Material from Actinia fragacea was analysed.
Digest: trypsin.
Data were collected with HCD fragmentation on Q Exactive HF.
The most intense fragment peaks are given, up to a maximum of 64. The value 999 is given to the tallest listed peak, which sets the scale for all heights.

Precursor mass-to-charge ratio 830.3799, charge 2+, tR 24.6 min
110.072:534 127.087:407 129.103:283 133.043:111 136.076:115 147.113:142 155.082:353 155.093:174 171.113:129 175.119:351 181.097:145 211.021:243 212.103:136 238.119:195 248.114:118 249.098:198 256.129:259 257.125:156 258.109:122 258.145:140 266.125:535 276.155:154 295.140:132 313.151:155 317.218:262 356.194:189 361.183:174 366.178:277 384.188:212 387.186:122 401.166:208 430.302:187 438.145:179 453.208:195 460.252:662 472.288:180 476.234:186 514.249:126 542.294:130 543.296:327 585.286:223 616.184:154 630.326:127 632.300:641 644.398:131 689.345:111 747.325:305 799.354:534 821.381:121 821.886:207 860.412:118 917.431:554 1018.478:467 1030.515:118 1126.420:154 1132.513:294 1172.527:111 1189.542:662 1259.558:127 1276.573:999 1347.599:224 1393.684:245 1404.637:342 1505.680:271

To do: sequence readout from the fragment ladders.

Neutral mass 1658.745 Da (precursor m/z 830.3799, 2+).

y series, C-terminal end first, starting from the mass of water plus a proton (19.018):
y1 175.119: +156.101 = R
y(n) 361.183: +186.064 = a mass that would fit W, or A + D, or E + G
y(n) 460.252: +99.069 = V
y(n) 632.300: +172.048 = a mass that would fit D + G
y(n) 747.325: +115.025 = D
y(n) 860.412: +113.087 = L/I
y(n) 917.431: +57.019 = G
y(n) 1018.478: +101.047 = T
y(n) 1132.513: +114.035 = N
y(n) 1189.542: +57.029 = G
y(n) 1276.573: +87.031 = S
y(n) 1404.637: +128.064 = a mass that would fit Q, or A + G
y(n) 1505.680: +101.043 = T
MH+ minus the last y ion: 154.07 = a mass that would fit G + P

Take a proton (1.007) as the start and read the b series from the N-terminus:
b2 155.082: +154.075 = a mass that would fit G + P
b3 256.129: +101.047 = T
b4 313.151: +57.022 = G
b5 384.188: +71.037 = A

These singly charged ions give only part of the sequence: {154.075}TGASGNTGLD{172.048}V{186.064}R. Mass does not tell L from I, so L stands for either.

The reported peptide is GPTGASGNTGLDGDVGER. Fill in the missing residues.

154.075 = GP (calculated 154.074)
172.048 = GD (calculated 172.048)
186.064 = GE (calculated 186.064)
Its calculated mass is 1658.750 Da, and the precursor gives 1658.745.

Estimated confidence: high
Peak assignments: y1 175.119, y3 361.183, y4 460.252, y6 632.300, y7 747.325, y8 860.412, y9 917.431, y10 1018.478, y11 1132.513, y12 1189.542, y13 1276.573, y15 1404.637, y16 1505.680, b2 155.082, b3 256.129, b4 313.151, b5 384.188, y12-NH3 1172.527, y13-NH3 1259.558, b3-H2O 238.119, b4-H2O 295.140, b5-H2O 366.178, b6-H2O 453.208, a2 127.087, a5 356.194, precursor-H2O++ 821.381, GL internal 171.113, TGLD internal 387.186, LDGD internal 401.166, precursor-H2O++ 13C 821.886